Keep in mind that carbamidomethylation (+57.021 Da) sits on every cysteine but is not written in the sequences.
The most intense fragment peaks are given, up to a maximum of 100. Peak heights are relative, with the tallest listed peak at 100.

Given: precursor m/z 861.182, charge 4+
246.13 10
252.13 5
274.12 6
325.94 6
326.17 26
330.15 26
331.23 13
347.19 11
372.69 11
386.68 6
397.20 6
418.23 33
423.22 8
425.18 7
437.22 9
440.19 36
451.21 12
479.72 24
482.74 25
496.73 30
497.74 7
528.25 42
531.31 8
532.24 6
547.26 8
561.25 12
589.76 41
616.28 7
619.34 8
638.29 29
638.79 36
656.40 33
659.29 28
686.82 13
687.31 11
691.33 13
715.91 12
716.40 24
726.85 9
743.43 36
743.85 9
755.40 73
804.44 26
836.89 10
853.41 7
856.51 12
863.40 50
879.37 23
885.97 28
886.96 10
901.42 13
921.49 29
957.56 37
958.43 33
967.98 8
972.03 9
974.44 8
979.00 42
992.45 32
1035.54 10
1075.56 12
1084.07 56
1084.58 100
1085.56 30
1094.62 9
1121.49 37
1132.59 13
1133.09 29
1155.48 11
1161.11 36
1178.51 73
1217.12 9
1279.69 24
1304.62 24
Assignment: GYPHATHDLEGPPLDAYSIQGQHTISPLDLAK
Assignment confidence: 0.99
Chemical formula: C154H233N41O49
Bond coverage: 17 of 31
Protein match: Poly(rC)-binding protein 1 (PCBP1, Q15365)
Residues: 206-237
Organism: Homo sapiens
Measured neutral mass: 3440.699 Da
Stretches of unproven order: G1-D8, S18-Q20, G21-Q22, P27-D29, L30-K32
Fragment assignments:
| m/z | ion |
|---|---|
| 1084.58 | y20++ M+1 |
| 755.40 | y21+++ |
| 1178.51 | b11 |
| 1084.07 | y20++ |
| 979.00 | y18++ |
| 589.76 | b11++ |
| 957.56 | y9 |
| 1121.49 | b10 |
| 440.19 | b8++ |
| 1161.11 | y22++ |
| 638.79 | b12++ M+1 |
| 743.43 | y7 |
| 656.40 | y6 |
| 992.45 | b9 |
| 496.73 | b9++ |
| 638.29 | b12++ |
| 1133.09 | y21++ M+1 |
| 921.49 | y17++ |
| 659.29 | internal-PHATHD |
| 885.97 | y16++ |
| 326.17 | internal-PLD |
| 804.44 | y15++ |
| 1279.69 | y12 |
| 879.37 | b8 |
| 331.23 | y3 |
| 1132.59 | y21++ |
| 686.82 | b13++ |
| 856.51 | y8 |
| 561.25 | b10++ |
| 1075.56 | y20-NH3++ |
| 1035.54 | y19++ |
| 1217.12 | y23-NH3++ |
| 1094.62 | y10 |
| 423.22 | internal-PPLD |
| 974.44 | b9-H2O |
| 425.18 | internal-ATHD |
| 397.20 | internal-LEGP |
| 252.13 | internal-GPP |

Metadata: Origin (species): Homo sapiens. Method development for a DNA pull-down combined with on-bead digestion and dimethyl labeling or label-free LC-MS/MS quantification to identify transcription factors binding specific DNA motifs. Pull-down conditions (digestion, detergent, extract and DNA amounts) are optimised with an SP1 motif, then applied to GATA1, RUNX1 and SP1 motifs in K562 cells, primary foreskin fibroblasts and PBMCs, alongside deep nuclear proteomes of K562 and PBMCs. Sample conditions: strain: K562; treatment: none (nuclear proteome); extract: nuclear extract, FASP digest; method: label-free, SAX fractionation; fraction: SAX pH 4. MS/MS fragmentation: HCD.